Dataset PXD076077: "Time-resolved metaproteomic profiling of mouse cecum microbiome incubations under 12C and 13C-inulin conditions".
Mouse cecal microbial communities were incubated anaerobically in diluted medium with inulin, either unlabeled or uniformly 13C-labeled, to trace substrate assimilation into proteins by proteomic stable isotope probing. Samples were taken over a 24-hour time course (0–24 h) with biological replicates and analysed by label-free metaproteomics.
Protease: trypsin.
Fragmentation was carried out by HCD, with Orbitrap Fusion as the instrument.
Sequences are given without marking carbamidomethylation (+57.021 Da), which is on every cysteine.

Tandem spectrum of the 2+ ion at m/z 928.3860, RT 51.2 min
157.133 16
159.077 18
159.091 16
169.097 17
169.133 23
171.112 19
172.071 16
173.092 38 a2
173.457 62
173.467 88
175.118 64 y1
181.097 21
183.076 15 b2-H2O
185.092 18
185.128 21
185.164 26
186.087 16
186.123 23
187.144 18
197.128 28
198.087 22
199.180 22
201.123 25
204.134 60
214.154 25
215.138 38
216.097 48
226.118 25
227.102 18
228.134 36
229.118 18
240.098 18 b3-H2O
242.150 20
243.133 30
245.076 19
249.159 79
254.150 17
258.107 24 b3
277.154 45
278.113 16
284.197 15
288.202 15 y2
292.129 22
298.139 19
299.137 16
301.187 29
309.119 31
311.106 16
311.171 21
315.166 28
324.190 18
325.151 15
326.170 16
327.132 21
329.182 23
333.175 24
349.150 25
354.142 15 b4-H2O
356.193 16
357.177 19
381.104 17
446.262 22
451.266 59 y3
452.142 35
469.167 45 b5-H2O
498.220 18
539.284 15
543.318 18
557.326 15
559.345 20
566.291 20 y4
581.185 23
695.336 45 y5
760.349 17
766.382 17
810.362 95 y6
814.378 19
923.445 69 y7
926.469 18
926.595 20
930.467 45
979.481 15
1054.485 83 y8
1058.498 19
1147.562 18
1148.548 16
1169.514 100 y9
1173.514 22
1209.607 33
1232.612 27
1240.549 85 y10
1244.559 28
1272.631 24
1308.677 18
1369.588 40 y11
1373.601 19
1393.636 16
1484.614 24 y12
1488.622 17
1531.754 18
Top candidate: EAGNDEADMIDEDYLR (fair) / EAGNDEADMIDEDYIR (speculative)
Leucine and isoleucine cannot be told apart here.